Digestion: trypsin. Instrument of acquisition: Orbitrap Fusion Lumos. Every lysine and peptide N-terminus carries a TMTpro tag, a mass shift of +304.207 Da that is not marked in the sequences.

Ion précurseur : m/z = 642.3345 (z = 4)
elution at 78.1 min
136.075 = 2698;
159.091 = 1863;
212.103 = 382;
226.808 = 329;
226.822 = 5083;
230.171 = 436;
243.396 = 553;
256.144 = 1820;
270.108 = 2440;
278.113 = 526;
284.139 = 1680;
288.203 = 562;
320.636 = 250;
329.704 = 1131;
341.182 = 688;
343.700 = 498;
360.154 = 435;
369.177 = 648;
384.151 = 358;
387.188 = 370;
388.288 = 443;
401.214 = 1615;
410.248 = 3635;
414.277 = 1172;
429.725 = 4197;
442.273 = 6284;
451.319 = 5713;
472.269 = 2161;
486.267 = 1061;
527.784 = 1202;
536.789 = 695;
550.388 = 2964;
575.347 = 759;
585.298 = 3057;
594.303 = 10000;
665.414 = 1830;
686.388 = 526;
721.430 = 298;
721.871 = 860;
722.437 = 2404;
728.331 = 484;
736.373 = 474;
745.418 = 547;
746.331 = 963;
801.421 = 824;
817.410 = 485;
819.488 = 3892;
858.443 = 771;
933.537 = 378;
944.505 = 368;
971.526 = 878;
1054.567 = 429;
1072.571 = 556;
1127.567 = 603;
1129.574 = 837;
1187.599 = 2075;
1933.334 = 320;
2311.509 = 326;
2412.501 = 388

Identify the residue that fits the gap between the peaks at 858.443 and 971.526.
The match is leucine or isoleucine (L/I): gap 113.083, residue mass 113.084.

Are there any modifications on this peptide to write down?
No reportable modification.

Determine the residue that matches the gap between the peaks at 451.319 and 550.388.
The step is 99.069; valine (V) has residue mass 99.068 and matches it.

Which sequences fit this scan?
HPFDGITDPWYNPGDVK (0.99)

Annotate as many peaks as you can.
136.075 immonium Y | 159.091 immonium W | 212.103 NP internal | 256.144 PW-CO internal | 270.108 PGD internal | 278.113 YN internal | 284.139 PW internal | 343.700 b3++ | 360.154 PFD internal | 369.177 PGDV internal | 384.151 NPGD internal | 387.188 DGIT internal | 401.214 b4++ | 410.248 y5++ | 414.277 a1 | 429.725 b5++ | 442.273 b1 | 451.319 y1 | 486.267 b6++ | 527.784 b7-H2O++ | 536.789 b7++ | 550.388 y2 | 585.298 b8-H2O++ | 594.303 b8++ | 665.414 y3 | 686.388 b3 | 722.437 y4 | 801.421 b4 | 819.488 y5 | 858.443 b5 | 933.537 y6 | 971.526 b6 | 1054.567 b7-H2O | 1072.571 b7 | 1187.599 b8

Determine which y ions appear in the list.
y1, y2, y3, y4, y5 and y6.

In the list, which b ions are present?
b1, b3, b4, b5, b6, b7 and b8.